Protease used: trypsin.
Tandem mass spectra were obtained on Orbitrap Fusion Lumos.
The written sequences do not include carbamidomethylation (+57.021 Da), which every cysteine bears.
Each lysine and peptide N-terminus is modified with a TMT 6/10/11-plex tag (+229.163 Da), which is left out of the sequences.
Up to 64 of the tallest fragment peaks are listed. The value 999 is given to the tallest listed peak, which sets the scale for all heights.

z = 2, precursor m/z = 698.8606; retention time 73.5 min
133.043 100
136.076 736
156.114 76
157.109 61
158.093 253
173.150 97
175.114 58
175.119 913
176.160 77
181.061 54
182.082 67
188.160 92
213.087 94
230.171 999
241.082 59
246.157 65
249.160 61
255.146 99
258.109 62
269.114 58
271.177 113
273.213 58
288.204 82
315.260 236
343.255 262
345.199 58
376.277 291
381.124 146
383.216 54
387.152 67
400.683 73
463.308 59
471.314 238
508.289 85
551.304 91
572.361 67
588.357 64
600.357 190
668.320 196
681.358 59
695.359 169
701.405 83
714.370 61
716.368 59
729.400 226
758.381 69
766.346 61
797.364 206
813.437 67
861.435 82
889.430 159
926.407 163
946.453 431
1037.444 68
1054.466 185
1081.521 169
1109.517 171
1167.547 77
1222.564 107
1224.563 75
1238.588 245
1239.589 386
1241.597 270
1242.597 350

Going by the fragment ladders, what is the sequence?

Precursor m/z 698.8606, charge 2+, neutral mass 1395.707 Da.

The y ladder begins at 19.018 (water plus a proton) and is read from the C-terminus:
y1 175.119: +156.101 = R
y2 288.204: +113.085 = L/I
y4 508.289: +220.085 = a mass that would fit G + Y
y5 668.320: +160.031 = C(+57.02)
y6 797.364: +129.044 = E
y7 926.407: +129.043 = E
y8 1054.466: +128.059 = Q
Interval from the last y ion to the full peptide (MH+): 342.25 = L/I with the terminal +229.16

b-ion ladder, read starting at the N-terminus, from a single proton (1.007):
b1 343.255: +342.248 = L/I with the terminal +229.16
b2 471.314: +128.059 = Q
b3 600.357: +129.043 = E
b4 729.400: +129.043 = E
b5 889.430: +160.030 = C(+57.02)
b6 946.453: +57.023 = G
b7 1109.517: +163.064 = Y
Remaining mass between the last b ion and MH+ - H2O: 269.19 = a mass that would fit L/I + R

LQEECGYLR matches; calculated mass 1395.702 Da. The masses do not tell L from I, so that choice is not read from the ladders.

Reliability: high, 99%
Peak assignments: imm C(cam) (133.043); imm Y (136.076); y1-H2O (157.109); y1-NH3 (158.093); y1 (175.119); intact tag (230.171); internal QE (258.109); y2-NH3 (271.177); y2 (288.204); a1 (315.260); b1 (343.255); internal CGY (381.124); internal QEE (387.152); b2 (471.314); y4 (508.289); a3 (572.361); b3 (600.357); y5 (668.320); a4 (701.405); b4 (729.400); y6 (797.364); a5 (861.435); b5 (889.430); y7 (926.407); b6 (946.453); y8-NH3 (1037.444); y8 (1054.466); a7 (1081.521); b7 (1109.517)